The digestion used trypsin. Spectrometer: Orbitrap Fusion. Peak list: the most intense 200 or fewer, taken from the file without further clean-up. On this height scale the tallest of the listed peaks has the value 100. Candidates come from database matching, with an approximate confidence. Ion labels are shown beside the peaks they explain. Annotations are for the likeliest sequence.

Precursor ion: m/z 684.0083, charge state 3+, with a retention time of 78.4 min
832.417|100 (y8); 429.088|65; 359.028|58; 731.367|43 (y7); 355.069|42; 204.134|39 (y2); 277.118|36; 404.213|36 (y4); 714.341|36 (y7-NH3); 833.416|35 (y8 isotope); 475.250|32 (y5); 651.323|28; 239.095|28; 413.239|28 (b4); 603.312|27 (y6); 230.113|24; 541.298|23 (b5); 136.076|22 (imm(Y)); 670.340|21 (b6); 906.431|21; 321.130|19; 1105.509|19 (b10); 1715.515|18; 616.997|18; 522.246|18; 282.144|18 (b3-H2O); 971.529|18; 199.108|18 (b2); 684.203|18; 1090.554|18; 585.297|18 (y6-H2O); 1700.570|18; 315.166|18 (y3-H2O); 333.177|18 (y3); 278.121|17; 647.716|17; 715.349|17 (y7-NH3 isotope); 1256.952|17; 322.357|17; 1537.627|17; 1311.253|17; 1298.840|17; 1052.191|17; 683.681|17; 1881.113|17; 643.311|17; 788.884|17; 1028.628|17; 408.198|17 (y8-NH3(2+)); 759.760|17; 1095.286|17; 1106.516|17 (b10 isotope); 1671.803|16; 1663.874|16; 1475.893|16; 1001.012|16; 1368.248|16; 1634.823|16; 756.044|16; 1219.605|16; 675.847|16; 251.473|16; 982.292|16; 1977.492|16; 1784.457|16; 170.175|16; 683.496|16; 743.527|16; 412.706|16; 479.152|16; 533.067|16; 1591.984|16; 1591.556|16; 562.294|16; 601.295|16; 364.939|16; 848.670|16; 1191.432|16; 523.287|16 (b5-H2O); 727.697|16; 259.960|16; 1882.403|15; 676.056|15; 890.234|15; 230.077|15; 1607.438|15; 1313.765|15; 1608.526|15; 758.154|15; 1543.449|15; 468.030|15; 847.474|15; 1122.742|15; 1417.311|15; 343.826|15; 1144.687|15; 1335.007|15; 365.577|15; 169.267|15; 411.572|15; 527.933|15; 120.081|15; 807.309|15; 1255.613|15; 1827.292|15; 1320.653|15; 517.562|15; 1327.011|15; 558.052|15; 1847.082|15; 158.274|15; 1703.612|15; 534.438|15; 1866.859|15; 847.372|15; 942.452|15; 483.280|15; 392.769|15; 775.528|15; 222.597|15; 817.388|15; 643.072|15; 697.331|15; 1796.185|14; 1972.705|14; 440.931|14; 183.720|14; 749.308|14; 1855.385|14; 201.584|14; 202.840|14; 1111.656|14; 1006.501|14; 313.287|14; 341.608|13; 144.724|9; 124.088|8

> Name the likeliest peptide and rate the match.
TPTLQEYGTNLTQQAAEGK
Confidence: 99%

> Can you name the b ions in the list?
b2, b4, b5, b6 and b10.

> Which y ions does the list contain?
y2, y3, y4, y5, y6, y7 and y8.

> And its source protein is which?
Clp R domain-containing protein (CHLRE_43g760497v5, A0A2K3CMT5), residues 237 to 255.